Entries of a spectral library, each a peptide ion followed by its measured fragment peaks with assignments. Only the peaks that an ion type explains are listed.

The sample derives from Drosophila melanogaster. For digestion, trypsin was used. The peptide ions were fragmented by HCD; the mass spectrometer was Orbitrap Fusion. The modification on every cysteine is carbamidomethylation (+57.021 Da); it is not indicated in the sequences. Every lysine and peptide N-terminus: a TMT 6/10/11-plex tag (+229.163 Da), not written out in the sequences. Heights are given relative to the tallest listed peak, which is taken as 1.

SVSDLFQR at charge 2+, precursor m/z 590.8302
112.087  0.080 imm. R-17
120.081  0.687 imm. F
158.092  0.130 y1-17
175.119  0.446 y1
230.169  0.471 intact tag
276.134  0.073 FQ internal
286.151  0.128 y2-17
317.203  0.088 b1
416.272  0.097 b2
433.218  0.055 y3-17
503.303  0.057 b3
563.329  0.456 y4
618.330  1.000 b4
703.421  0.061 a5
731.413  0.541 b5
765.387  0.086 y6
850.488  0.050 a6
878.484  0.069 b6
Posterior probability: 0.99

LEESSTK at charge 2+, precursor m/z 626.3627
230.170  1.000 intact tag
259.092  0.013 EE internal
315.259  0.214 a1
343.254  0.241 b1
376.275  0.221 y1
444.301  0.088 a2
472.296  0.246 b2
477.323  0.106 y2
564.355  0.126 y3
573.344  0.098 a3
601.339  0.244 b3
617.357  0.078 p-18(2+)
633.374  0.019 y4-18
651.387  0.255 y4
660.376  0.053 a4
670.360  0.014 b4-18
688.371  0.140 b4
747.411  0.062 a5
757.392  0.028 b5-18
762.419  0.040 y5-18
775.402  0.128 b5
780.428  0.168 y5
848.456  0.041 a6
858.439  0.039 b6-18
876.451  0.085 b6
891.461  0.048 y6-18
909.472  0.288 y6
Posterior probability: 0.99